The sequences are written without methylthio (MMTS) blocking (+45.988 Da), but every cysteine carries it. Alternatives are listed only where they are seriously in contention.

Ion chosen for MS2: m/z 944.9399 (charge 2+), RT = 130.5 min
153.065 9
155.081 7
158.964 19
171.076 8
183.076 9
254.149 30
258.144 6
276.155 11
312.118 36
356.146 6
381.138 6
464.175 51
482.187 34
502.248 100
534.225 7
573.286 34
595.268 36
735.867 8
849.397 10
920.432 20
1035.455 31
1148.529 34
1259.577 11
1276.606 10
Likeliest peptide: [Gln->pyro-Glu]-QAESTLQLDAFEAPEEK (0.99)
Mods: cyclisation to pyroglutamate on the N-terminus; Elemental formula: C82H125N19O32; Theoretical neutral mass: 1887.8738 Da; Intensity explained: 69%; Cleavages seen: 9 of 16; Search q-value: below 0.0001; Protein: Nucleolar protein 9 (NOP9, P47077); Organism: Saccharomyces cerevisiae
Ions assigned:
| m/z | ion |
|---|---|
| 276.16 | y2 |
| 502.25 | y4 |
| 573.29 | y5 |
| 849.40 | y7 |
| 920.43 | y8 |
| 1035.46 | y9 |
| 1276.61 | y11 |
| 183.08 | b2 |
| 312.12 | b3 |
| 258.14 | y2-H2O |
| 1259.58 | y11-NH3 |
| 381.14 | b4-H2O |
| 482.19 | b5-H2O |
| 595.27 | b6-H2O |
| 155.08 | a2 |
| 356.15 | int. PEE |

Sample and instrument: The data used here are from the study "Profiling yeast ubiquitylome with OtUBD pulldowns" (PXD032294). The biological source of the sample is Saccharomyces cerevisiae. The study tests an affinity resin built from a high-affinity ubiquitin-binding domain (OtUBD) for enriching ubiquitylated proteins from budding yeast lysates. One experiment compares OtUBD resin with a control resin under native and denaturing lysis. A second compares OtUBD-enriched ubiquitylomes of wild-type yeast with E3 ligase deletion strains (bre1Δ, pib1Δ) by label-free quantitation. The sample: material: whole cell lysate, affinity pulldown eluate; medium: YPD; time: mid-exponential phase. The protein sample was treated with trypsin for digestion. Instrument for these spectra: Q Exactive.